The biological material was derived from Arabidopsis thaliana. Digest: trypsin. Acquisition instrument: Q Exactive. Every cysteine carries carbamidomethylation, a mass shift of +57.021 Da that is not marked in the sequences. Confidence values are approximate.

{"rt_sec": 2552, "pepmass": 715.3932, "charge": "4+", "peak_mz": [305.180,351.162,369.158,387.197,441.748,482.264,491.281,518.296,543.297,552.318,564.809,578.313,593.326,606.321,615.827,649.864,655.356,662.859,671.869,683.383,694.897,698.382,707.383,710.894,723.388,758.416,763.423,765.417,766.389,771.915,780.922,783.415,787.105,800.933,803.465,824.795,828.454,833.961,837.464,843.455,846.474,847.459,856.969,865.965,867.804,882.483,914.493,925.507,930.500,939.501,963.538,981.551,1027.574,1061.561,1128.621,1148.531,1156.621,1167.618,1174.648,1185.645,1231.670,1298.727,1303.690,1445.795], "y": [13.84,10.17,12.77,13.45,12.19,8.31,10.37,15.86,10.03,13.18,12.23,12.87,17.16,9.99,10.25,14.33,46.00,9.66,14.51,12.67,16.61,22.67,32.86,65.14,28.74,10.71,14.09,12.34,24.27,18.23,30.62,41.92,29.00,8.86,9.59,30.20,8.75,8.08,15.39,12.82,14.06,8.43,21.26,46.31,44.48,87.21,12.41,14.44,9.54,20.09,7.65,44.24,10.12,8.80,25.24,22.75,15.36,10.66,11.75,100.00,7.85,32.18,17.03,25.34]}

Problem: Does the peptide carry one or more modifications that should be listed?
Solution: Yes. What should be reported: oxidation on M11.

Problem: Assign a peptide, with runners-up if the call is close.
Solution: EKELANGRLAM[Oxidation]LAFLGFVVQHNVTGK [0.99]

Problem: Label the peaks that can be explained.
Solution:
  305.180 y3 +TGK
  518.296 y5 +NV
  655.356 y6 +H
  783.415 y7 +Q
  882.483 y8 +V
  441.748 y8^2
  981.551 y9 +V
  491.281 y9^2
  1128.621 y10 +F
  564.809 y10^2
  1185.645 y11 +G
  593.326 y11^2
  1298.727 y12 +L
  649.864 y12^2
  1445.795 y13 +F
  723.388 y13^2
  763.423 y21^3
  787.105 y22^3 +A
  824.795 y23^3 +L
  867.804 y24^3 +E
  671.869 b12^2
  707.383 b13^2 +A
  780.922 b14^2 +F
  837.464 b15^2 +L
  865.965 b16^2 +G
  939.501 b17^2 +F
  765.417 y7-18
  766.389 y7-17
  963.538 y9-18
  1167.618 y11-18
  482.264 b4-18
  606.321 b11-18^2
  662.859 b12-18^2
  698.382 b13-18^2
  771.915 b14-18^2
  828.454 b15-18^2
  856.969 b16-18^2
  930.500 b17-18^2
  710.894 precursor-18^4